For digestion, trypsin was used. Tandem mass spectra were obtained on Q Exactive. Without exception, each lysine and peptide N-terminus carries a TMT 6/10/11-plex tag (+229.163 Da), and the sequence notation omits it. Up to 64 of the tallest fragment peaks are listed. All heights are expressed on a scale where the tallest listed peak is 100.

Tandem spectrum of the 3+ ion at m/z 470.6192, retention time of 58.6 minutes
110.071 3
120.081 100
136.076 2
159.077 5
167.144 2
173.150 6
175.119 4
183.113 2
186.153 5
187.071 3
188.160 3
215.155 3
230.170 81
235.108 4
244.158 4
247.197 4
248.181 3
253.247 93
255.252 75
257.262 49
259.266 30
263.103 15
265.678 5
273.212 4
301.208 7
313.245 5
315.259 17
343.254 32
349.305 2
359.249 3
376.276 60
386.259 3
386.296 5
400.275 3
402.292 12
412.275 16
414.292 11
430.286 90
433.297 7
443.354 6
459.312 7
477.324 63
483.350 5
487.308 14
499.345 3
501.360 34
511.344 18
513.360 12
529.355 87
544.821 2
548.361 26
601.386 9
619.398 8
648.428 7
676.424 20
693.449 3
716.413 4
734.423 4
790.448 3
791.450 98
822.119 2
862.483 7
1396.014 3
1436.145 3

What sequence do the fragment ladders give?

Precursor at m/z 470.6192 and 3+, hence neutral mass 1408.836 Da.

From the C-terminus, the y series, with water plus one proton (19.018) as its origin:
y1 376.276: +357.258 = K(+229.16)
y2 477.324: +101.048 = T
y3 548.361: +71.037 = A
y4 619.398: +71.037 = A
y5 734.423: +115.025 = D
The gap from the last y ion to the whole peptide (MH+) is 675.42, which corresponds to residues left unassigned

Stepping through the b ions from the N-terminus, beginning from a proton (1.007):
b1 343.254: +342.247 = L/I with the terminal +229.16
b2 430.286: +87.032 = S
b3 529.355: +99.069 = V
b4 676.424: +147.069 = F
b5 791.450: +115.026 = D
b6 862.483: +71.033 = A
Delta mass, final b ion to full peptide (MH+ minus water): 529.35 = residues left unassigned

It matches LSVFDAATK, which is 1408.833 Da by calculation. Telling L from I takes more than these masses.

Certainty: very high
Annotation:
120.08,Imm-F
159.08,int DA-CO
187.07,int DA
230.17,tag ion
235.11,int FD-CO
263.10,int FD
265.68,y3-H2O++
315.26,a1
343.25,b1
359.25,y1-NH3
376.28,y1
402.29,a2
412.28,b2-H2O
430.29,b2
459.31,y2-H2O
477.32,y2
501.36,a3
511.34,b3-H2O
529.36,b3
548.36,y3
601.39,y4-H2O
619.40,y4
648.43,a4
676.42,b4
716.41,y5-H2O
734.42,y5
791.45,b5
862.48,b6